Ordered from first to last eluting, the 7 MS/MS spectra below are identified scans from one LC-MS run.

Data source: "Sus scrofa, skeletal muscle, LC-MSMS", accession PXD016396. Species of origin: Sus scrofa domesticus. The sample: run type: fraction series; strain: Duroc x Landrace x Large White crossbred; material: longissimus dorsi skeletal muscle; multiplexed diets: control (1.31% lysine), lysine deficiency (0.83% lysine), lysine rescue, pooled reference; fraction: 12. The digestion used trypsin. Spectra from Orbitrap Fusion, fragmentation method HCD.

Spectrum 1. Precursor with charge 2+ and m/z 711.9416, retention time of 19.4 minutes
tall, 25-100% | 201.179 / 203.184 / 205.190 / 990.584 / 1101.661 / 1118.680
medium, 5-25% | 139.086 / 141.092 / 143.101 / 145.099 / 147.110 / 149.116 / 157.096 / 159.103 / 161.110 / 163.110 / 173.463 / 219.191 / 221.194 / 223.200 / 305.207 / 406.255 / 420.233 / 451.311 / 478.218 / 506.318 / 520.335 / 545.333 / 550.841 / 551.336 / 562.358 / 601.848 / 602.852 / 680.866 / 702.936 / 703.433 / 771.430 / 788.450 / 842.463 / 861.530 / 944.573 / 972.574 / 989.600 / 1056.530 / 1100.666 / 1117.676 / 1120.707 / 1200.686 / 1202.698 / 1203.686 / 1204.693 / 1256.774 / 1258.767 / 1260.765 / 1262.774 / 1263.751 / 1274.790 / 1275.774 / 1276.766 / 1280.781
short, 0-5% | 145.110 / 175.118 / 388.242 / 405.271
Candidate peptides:
1. (itraq8)-TRPEALK(itraq8) (0.90)
Molecular formula: C49[13C]14H111N17[15N]2O17; Explained intensity: 15%
Peak labels: 703.433 [p-NH3++] | 451.311 [y1+] | 545.333 [b2-NH3+] | 562.358 [b2+] | 972.574 [b6+] | 861.530 [y5+] | 944.573 [a6+] | 788.450 [b4+] | 842.463 [b5-NH3+] | 406.255 [b1+] | 702.936 [p-H2O++] | 771.430 [b4-NH3+]

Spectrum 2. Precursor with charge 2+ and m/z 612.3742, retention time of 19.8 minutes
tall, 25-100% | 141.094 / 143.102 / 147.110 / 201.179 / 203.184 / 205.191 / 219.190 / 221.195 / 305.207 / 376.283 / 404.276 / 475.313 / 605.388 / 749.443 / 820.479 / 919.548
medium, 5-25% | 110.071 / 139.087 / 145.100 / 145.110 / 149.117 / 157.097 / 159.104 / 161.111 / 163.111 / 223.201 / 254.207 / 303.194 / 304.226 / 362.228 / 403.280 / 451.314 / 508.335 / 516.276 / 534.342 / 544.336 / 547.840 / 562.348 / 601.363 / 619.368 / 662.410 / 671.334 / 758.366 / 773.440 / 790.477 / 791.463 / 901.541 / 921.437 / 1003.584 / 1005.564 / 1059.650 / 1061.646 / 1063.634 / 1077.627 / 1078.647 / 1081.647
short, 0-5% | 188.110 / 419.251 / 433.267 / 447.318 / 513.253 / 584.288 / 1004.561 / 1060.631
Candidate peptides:
1. (itraq8)-VASGPGK(itraq8) (0.90)
Molecular formula: C40[13C]14H94N14[15N]2O15; Explained intensity: 33%
Peak labels: 404.276 [b1+] | 820.479 [y6+] | 475.313 [b2+] | 749.443 [y5+] | 376.283 [a1+] | 605.388 [y3+] | 451.314 [y1+] | 662.410 [y4+] | 619.368 [b4+] | 562.348 [b3+] | 508.335 [y2+] | 544.336 [b3-H2O+] | 601.363 [b4-H2O+] | 773.440 [b6+] | 447.318 [a2+]

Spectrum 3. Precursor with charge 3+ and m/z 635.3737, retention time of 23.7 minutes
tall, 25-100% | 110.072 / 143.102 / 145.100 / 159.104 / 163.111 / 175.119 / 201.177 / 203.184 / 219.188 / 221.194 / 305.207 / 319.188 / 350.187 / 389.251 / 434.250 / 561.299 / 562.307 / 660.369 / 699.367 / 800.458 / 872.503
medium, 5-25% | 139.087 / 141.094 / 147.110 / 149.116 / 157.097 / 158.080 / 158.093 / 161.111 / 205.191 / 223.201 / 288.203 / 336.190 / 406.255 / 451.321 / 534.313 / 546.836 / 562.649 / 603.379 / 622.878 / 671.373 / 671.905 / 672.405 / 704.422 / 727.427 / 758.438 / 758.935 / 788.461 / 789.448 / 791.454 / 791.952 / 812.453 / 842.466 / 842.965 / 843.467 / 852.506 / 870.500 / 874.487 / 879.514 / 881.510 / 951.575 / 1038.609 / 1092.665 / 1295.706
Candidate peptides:
1. (itraq8)-EQHIK(itraq8)VGDTLR (0.99)
Molecular formula: C69[13C]14H142N24[15N]2O24; Explained intensity: 51%
Peak labels: 389.251 [y3+] | 562.307 [b2+] | 175.119 [y1+] | 434.250 [b1+] | 800.458 [b9-NH3++] | 110.072 [Imm-H] | 699.367 [b3+] | 561.299 [y5+] | 660.369 [y6+] | 350.187 [b3++] | 671.373 [a3+] | 672.405 [b6++] | 603.379 [y8++] | 622.878 [b5++] | 671.905 [y9++] | 1092.665 [y7+] | 758.935 [b8++ M+1] | 758.438 [b8++] | 546.836 [y7++] | 157.097 [internal-VG] | 812.453 [b4+] | 727.427 [y10-NH3++] | 534.313 [a2+] | 288.203 [y2+] | 406.255 [a1+] | 704.422 [internal-K(itraq8)VGD] | 158.093 [y1-NH3+]

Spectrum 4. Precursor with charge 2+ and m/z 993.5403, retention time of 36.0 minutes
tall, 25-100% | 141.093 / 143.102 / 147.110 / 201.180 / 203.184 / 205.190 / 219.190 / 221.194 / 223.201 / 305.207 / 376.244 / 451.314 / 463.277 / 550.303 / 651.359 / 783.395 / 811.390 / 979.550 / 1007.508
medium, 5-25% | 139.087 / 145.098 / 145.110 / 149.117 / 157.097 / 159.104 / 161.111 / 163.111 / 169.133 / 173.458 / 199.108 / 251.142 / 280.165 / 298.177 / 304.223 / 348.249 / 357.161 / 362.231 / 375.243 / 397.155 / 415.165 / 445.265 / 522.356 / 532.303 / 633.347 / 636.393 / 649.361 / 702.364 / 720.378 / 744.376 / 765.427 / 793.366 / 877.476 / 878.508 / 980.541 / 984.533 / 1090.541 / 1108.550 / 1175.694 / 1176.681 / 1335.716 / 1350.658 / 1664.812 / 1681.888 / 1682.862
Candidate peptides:
1. (itraq8)-ASSTC(cam)PVTLENAK(itraq8) (0.99)
Molecular formula: C70[13C]14H144N22[15N]2O28S; Explained intensity: 45%
Peak labels: 376.244 [b1+] | 451.314 [y1+] | 811.390 [b5+] | 979.550 [y6+] | 550.303 [b3+] | 783.395 [a5+] | 463.277 [b2+] | 1007.508 [b7+] | 651.359 [b4+] | 636.393 [y3+] | 1175.694 [y8+] | 765.427 [y4+] | 522.356 [y2+] | 793.366 [b5-H2O+] | 1108.550 [b8+] | 445.265 [b2-H2O+] | 633.347 [b4-H2O+] | 1090.541 [b8-H2O+] | 878.508 [y5+] | 532.303 [b3-H2O+] | 1350.658 [b10+] | 984.533 [p-H2O++] | 1335.716 [y9+] | 348.249 [a1+]

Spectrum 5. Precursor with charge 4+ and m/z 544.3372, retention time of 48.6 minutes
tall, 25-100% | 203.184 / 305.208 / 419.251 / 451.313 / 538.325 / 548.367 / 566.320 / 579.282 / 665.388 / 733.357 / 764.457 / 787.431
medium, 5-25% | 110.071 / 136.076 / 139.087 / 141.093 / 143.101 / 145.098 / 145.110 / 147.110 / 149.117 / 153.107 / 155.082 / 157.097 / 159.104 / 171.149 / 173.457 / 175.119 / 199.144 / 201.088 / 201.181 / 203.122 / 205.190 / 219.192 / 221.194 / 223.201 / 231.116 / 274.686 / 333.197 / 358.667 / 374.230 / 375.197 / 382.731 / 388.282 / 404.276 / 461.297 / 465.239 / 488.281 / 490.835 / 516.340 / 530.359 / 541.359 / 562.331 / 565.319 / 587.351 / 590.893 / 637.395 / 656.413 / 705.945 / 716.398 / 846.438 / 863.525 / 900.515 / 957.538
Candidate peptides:
1. (itraq8)-NFVVVMVTK(itraq8)PK(itraq8) (0.99)
Molecular formula: C80[13C]21H172N23[15N]3O23S; Explained intensity: 52%
Peak labels: 566.320 [b2+] | 548.367 [y2+] | 419.251 [b1+] | 665.388 [b3+] | 764.457 [b4+] | 451.313 [y1+] | 538.325 [a2+] | 305.208 [cleaved tag] | 863.525 [b5+] | 203.122 [internal-VM-CO] | 541.359 [y4++] | 274.686 [y2++] | 637.395 [a3+] | 656.413 [y6++] | 590.893 [y5++] | 231.116 [internal-VM] | 199.144 [internal-VV] | 490.835 [y3++] | 171.149 [internal-VV-CO] | 705.945 [y7++] | 530.359 [y2-H2O+]

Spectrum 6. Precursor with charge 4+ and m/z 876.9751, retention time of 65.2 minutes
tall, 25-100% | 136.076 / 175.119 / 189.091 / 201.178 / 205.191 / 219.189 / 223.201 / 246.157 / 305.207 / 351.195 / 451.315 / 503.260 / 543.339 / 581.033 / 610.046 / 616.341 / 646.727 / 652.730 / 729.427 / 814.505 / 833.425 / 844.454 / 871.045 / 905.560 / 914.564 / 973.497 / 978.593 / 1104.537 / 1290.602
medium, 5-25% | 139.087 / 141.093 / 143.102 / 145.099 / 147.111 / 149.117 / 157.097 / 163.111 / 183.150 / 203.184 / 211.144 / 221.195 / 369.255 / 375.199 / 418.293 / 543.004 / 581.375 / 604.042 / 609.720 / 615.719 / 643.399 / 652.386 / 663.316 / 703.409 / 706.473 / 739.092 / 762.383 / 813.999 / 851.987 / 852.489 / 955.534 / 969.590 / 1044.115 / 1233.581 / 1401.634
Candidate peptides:
1. (itraq8)-K(itraq8)K(itraq8)LETDISQMQGEMEDILQEAR (0.99)
Molecular formula: C128[13C]21H254N39[15N]3O49S2; Explained intensity: 53%
Peak labels: 543.339 [b6+++] | 814.505 [b6++] | 616.341 [y5+] | 978.593 [b9++] | 844.454 [y7+] | 1290.602 [y11+] | 652.730 [b9+++] | 973.497 [y8+] | 729.427 [y6+] | 1104.537 [y9+] | 175.119 [y1+] | 503.260 [y4+] | 246.157 [y2+] | 905.560 [b8-H2O++] | 871.045 [b7++] | 581.033 [b7+++] | 610.046 [b8+++] | 914.564 [b8++] | 969.590 [b9-H2O++] | 375.199 [y3+] | 706.473 [b4++] | 1044.115 [b10++] | 369.255 [b1++] | 1401.634 [y12-NH3+] | 1233.581 [y10+] | 739.092 [b11+++]

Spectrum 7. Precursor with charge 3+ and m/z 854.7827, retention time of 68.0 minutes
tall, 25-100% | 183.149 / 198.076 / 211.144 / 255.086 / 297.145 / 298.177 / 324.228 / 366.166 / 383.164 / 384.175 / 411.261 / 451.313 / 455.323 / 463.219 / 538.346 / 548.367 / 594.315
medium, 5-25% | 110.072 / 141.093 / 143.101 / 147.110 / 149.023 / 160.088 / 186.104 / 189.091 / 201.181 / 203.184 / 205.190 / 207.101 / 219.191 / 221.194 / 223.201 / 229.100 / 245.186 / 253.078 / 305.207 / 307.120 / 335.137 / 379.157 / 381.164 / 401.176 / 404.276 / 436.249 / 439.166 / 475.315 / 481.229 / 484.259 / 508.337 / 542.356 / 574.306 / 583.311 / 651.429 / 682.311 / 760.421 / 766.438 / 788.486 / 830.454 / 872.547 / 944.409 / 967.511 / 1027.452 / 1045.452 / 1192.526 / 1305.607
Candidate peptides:
1. (itraq8)-MMDFDTFLPMLQHISK(itraq8) (0.90)
Molecular formula: C102[13C]14H184N26[15N]2O30S3; Explained intensity: 12%
Peak labels: 538.346 [y2+] | 451.313 [y1+] | 110.072 [Imm-H] | 651.429 [y3+] | 944.409 [b5+] | 682.311 [b3+] | 1305.607 [b8+] | 788.486 [y4+] | 1045.452 [b6+] | 436.249 [b1+] | 1192.526 [b7+] | 1027.452 [b6-H2O+]